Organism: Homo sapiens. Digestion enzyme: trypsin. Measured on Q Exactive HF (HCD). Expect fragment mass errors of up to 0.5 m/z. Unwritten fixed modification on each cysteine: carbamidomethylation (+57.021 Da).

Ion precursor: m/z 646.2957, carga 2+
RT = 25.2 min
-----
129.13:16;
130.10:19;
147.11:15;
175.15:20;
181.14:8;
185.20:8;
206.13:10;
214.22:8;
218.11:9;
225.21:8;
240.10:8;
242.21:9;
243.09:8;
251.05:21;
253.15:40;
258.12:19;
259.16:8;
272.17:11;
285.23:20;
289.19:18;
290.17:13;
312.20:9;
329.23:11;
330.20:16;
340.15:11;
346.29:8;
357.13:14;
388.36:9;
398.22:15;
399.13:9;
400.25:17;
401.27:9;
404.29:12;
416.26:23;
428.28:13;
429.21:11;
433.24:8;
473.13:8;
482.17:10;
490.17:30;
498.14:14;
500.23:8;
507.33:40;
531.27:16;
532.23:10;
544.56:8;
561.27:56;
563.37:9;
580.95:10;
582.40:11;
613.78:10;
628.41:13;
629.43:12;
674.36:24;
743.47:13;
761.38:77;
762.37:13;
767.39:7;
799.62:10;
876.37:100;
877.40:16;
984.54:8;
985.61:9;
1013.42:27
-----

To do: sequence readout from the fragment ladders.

Precursor (2+) at m/z 646.2957: neutral mass 1290.577 Da.

Starting from water plus a proton (19.018), the y series reads from the C-terminus:
y1 175.15: +156.13 = R
y(n) 289.19: +114.04 = tentatively N, or G + G
y(n) 433.24: +144.05 = a gap (could be G + S, in either order)
y(n) 490.17: +56.93 = G
y(n) 561.27: +71.10 = A
y(n) 674.36: +113.09 = L/I
y(n) 761.38: +87.02 = S
y(n) 876.37: +114.99 = D
y(n) 1013.42: +137.05 = H
What is left from the last y ion to MH+: 278.16 = a gap (could be D + Y, or F + M, or M + M(+15.99), in either order)

The b ladder begins at 1.007 (a proton) and is read from the N-terminus:
b(n) 416.26: +415.25 = a gap, left open
b(n) 531.27: +115.01 = D

So far the sequence reads [278.16]HDSLAG[144.05][114.04]R, with masses in place of the unread parts. Read L as L or I.

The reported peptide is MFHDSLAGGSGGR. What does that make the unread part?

Gap 278.16 -> MF (278.109)
Gap 144.05 -> GS (144.053)
Gap 114.04 -> GG (114.043)
The whole peptide comes to 1290.578 Da, against 1290.577 measured.

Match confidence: 0.99
What each peak is: 175.15: y1 | 214.22: y2-H2O | 251.05: a2 | 272.17: y3-NH3 or y7-H2O^2+ | 289.19: y3 | 398.22: b3-H2O | 416.26: b3 | 433.24: y5 | 473.13: y6-NH3 | 490.17: y6 | 507.33: y11^2+ | 531.27: b4 | 561.27: y7 | 580.95: y12^2+ | 674.36: y8 | 761.38: y9 | 762.37: y9 isotope | 876.37: y10 | 877.40: y10 isotope | 1013.42: y11